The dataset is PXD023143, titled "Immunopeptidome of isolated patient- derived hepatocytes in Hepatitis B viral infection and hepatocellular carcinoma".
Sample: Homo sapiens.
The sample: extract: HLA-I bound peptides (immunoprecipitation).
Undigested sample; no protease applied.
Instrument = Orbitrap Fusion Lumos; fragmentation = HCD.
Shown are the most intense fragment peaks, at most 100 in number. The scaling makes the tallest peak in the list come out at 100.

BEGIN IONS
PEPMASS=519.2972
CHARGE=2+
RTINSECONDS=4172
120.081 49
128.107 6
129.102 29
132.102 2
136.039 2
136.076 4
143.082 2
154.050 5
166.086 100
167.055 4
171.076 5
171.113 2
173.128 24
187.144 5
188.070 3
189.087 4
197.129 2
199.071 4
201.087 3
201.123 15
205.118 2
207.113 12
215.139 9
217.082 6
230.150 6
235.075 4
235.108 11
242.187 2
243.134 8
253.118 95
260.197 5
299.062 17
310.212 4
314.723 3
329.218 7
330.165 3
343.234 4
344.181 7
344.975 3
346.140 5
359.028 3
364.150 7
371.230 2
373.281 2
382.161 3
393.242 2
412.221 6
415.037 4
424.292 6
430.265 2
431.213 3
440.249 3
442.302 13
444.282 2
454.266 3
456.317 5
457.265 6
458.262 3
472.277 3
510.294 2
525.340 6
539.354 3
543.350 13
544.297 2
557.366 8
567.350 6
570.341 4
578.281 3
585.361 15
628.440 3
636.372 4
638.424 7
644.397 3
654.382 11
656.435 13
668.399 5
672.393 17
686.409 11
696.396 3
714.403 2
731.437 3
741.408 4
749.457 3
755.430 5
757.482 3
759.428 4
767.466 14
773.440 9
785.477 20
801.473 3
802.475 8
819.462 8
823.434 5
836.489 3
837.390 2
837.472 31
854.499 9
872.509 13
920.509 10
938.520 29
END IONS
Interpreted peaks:
- 166.09: y_1
- 253.12: y_2
- 120.08: imm(F)
- 837.47: y_7
- 938.52: y_8
- 173.13: a_2
- 785.48: b_7
- 201.12: b_2
- 767.47: b_7-H2O
- 543.35: b_5
- 442.30: b_4
- 656.44: b_6
- 872.51: b_8
- 235.11: y_2-H2O
- 920.51: y_8-H2O
- 854.50: b_8-H2O
- 215.14: IT internal
- 243.13: LE internal
- 819.46: y_7-H2O
- 638.42: b_6-H2O
- 344.18: TLE internal
- 329.22: b_3
- 364.15: y_3-H2O
- 424.29: b_4-H2O
- 217.08: ES internal
- 525.34: b_5-H2O
- 230.15: TK internal
- 457.27: ITLE internal
- 187.14: IT-CO internal
- 456.32: KITL internal
- 189.09: ES-CO internal
- 343.23: TKI internal
- 199.07: ES-H2O internal
- 382.16: y_3
- 628.44: a_6
- 431.21: TLES internal
- 757.48: a_7
- 578.28: y_5-H2O
- 330.17: LES internal
- 242.19: KI internal
- 510.29: p-H2O 2+
- 393.24: b_7 2+
- 197.13: IT-H2O internal
- 444.28: TKIT internal
Sequence: VTKITLESF, confident, 99%
Molecular formula: C48H80N10O15; Error: -0.6 ppm; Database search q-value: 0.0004; Source protein: Zinc finger CCCH domain-containing protein 15 (ZC3H15, Q8WU90); Residues: 247-255; Taxon: Homo sapiens